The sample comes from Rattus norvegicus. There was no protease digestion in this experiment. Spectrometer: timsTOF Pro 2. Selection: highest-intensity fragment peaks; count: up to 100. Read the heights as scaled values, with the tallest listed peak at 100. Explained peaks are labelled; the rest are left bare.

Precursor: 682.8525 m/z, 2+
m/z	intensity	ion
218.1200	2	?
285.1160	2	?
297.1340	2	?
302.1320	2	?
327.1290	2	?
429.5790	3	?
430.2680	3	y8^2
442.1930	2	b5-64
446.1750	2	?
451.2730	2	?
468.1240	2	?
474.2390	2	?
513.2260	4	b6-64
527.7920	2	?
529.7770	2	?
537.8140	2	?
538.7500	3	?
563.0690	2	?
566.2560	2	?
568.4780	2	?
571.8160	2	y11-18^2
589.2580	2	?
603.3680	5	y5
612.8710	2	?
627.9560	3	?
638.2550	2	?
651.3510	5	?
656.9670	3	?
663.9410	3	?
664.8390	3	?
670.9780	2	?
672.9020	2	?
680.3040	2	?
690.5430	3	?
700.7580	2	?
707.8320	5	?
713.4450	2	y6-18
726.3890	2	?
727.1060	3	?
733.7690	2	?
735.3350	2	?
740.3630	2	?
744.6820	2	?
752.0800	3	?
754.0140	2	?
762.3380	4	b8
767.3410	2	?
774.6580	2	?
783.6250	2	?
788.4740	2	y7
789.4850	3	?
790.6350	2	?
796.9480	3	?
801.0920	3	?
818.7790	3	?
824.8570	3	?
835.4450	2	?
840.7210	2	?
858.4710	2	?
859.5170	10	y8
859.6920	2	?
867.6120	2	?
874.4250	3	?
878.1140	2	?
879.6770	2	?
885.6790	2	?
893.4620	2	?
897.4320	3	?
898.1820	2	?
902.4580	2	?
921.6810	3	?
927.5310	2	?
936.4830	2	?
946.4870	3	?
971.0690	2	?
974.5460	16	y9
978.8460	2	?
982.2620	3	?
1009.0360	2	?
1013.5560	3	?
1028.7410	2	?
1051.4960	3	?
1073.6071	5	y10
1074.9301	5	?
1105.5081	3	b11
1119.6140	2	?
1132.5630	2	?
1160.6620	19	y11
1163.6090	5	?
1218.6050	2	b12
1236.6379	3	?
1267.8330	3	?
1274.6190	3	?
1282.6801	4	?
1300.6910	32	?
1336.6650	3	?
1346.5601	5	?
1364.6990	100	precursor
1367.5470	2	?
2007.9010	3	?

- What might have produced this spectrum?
  * GM[Oxidation]SVDAGKTIELK 0.99

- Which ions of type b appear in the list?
  b8, b11 and b12.

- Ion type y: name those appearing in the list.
  y5, y7, y8, y9, y10 and y11.